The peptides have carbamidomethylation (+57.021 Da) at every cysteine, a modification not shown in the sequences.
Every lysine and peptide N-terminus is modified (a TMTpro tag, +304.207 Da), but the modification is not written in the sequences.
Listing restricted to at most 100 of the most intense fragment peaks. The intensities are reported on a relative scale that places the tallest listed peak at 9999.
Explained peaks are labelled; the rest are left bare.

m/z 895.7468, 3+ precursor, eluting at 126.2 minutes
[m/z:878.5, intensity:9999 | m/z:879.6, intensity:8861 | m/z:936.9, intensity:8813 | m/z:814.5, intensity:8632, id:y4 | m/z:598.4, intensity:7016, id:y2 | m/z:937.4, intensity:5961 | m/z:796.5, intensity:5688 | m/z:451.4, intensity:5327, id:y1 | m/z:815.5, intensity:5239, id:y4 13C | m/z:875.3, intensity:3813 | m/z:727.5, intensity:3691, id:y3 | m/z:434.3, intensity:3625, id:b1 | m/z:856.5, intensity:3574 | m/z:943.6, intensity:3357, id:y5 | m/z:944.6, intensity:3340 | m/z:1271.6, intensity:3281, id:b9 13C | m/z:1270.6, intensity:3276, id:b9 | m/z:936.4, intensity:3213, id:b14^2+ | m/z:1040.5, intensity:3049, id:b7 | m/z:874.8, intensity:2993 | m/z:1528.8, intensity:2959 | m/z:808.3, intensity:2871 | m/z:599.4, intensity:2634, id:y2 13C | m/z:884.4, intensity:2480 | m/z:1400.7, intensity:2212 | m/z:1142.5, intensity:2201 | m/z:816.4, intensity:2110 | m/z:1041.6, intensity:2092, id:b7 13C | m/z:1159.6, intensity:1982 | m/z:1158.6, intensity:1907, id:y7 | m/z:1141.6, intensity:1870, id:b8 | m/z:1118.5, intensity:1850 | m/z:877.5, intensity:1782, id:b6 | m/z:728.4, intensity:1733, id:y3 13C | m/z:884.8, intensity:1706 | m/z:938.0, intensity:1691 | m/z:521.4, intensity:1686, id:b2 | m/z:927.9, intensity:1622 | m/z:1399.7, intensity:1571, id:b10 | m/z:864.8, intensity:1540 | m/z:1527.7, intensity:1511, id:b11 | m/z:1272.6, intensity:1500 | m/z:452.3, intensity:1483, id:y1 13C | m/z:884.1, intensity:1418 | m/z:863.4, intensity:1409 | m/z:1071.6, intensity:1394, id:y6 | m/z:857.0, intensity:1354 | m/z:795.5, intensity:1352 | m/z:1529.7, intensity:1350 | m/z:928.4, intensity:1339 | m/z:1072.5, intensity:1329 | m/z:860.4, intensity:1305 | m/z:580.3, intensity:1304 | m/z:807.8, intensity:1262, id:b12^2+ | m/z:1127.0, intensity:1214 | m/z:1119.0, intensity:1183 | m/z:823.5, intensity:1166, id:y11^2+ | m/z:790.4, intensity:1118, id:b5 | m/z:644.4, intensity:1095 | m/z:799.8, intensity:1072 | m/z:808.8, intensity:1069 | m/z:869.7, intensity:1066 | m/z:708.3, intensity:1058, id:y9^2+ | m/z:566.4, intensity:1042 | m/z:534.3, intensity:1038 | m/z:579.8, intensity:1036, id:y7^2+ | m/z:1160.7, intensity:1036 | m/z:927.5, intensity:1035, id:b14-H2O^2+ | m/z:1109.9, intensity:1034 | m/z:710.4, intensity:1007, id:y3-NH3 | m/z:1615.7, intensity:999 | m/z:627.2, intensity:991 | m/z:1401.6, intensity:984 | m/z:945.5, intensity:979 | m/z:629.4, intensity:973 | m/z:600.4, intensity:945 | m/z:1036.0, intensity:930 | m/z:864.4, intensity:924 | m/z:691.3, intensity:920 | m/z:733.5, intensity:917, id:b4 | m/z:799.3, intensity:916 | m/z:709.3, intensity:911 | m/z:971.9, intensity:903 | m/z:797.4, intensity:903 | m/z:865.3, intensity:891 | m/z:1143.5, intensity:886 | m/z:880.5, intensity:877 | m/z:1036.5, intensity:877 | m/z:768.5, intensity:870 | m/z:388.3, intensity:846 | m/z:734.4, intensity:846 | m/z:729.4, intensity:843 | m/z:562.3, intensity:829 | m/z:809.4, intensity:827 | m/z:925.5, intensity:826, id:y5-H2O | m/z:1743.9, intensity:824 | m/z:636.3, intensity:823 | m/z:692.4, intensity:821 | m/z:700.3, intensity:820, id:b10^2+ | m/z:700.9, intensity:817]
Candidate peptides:
* ESPDGSYTEEQSQESEM(+15.99)K, 99%
Mods: oxidation on M17
Chemical formula: C98[13C]14H175N23[15N]4O46S
Share of listed intensity explained: 39%
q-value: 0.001
Organism: Homo sapiens
Precursor neutral mass: 2684.219 Da
Order taken from the database: P3-D4

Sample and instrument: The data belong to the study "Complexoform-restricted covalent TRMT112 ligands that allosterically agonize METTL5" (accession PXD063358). This one is from Homo sapiens. Experimental condition: strain: Ramos; material: cells; extract: streptavidin enrichment of probe-labelled proteins (protein-directed ABPP); method: TMT multiplex, MS3, Orbitrap; multiplexed conditions: DMSO or competitors FWG-1A, FWG-1B, FWG-2A, FWG-2B (50 µM, 3 h) followed by alkyne probes FWG-3A, FWG-3B, FWG-4A, FWG-4B (10 µM, 1 h); fraction: 02. The digestion used trypsin. The fragments were produced by CID. Expect fragment mass errors of up to 0.5 m/z.